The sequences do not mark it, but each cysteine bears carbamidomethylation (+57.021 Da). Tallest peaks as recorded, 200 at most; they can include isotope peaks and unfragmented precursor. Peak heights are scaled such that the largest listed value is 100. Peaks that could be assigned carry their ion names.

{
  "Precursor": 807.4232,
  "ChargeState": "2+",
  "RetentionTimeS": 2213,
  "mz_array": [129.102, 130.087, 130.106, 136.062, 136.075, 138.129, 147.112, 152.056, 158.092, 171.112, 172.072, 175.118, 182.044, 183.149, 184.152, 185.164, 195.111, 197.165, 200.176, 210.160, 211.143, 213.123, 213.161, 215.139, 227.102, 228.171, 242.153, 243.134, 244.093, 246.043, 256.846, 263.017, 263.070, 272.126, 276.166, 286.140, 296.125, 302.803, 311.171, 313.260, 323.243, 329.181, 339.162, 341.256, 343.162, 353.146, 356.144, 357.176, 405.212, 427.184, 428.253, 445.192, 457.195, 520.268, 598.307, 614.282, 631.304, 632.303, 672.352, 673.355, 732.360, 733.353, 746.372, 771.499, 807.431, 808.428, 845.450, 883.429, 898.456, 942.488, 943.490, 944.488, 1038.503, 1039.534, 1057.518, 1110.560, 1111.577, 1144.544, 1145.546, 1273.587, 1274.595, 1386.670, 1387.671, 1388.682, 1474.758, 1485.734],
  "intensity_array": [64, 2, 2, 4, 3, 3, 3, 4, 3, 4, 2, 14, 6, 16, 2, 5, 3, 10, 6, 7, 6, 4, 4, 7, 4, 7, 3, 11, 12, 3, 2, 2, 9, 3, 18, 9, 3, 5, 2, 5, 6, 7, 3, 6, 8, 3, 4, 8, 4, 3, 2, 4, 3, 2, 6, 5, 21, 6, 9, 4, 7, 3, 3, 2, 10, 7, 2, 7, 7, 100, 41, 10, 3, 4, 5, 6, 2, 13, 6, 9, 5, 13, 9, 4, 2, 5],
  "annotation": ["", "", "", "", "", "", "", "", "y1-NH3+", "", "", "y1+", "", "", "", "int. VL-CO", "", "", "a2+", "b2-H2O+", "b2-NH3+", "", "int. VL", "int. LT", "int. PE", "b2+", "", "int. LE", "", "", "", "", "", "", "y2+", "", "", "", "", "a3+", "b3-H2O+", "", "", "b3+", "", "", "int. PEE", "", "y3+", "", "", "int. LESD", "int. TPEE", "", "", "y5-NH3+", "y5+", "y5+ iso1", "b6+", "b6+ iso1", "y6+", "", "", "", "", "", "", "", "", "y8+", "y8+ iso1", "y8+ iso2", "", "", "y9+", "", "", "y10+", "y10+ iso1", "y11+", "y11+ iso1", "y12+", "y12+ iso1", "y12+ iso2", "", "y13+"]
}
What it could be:
1. KVLESDPLTPEETR (confidence 99%)
Chemical formula: C69H116N18O26 | Monoisotopic mass: 1612.8308 Da | Precursor mass error: +0.6 ppm | Explained intensity: 58% | Bond coverage: 11 of 13 | Species: Proteus mirabilis | Observed mass: 1612.832 Da | Order not shown by the fragments: P7-L8, P10-E11

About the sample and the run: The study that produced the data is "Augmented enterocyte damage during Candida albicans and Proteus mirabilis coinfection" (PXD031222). The study's record names Candida albicans and Proteus mirabilis HI4320. The digestion used trypsin. Instrument of acquisition: Q Exactive HF.